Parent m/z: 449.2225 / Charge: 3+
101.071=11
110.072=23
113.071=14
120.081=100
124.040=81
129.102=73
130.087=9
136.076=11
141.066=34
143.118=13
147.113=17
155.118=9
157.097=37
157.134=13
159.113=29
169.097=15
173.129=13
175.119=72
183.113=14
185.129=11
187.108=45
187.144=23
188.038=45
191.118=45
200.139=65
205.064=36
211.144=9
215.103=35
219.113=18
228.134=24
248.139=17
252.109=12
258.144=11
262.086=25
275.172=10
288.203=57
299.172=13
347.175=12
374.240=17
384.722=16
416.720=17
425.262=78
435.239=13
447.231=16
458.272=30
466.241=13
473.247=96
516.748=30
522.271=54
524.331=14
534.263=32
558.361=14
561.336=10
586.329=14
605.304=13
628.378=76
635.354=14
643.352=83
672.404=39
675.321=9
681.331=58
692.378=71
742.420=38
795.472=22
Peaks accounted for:
mz,ion
175.119,y1
288.203,y2
425.262,y3
524.331,y4
675.321,y5
516.748,y9++
215.103,b2
187.108,a2
110.072,immonium H
Leading candidate: VDVGGDKC[+47.9847]VHLR
Est. probability: 85%
Calculated mass: 1344.6456 Da
Share of listed intensity explained: 18%
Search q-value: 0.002
Source protein: Cystatin-B (Cstb, Q62426)
Position in protein: 57-68
Species: Mus musculus
Precursor neutral mass: 1344.646 Da
Residues the ladder does not order: V1-D2, G4-K7

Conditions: Taxonomy: Mus musculus. The sample: strain: T. gondii ME49 expressing GFP and luciferase; material: bone marrow-derived dendritic cells; treatment: Toxoplasma gondii infection; time: 2 h post-infection. Digested with trypsin. Fragment spectra were generated by HCD and measured on Q Exactive HF.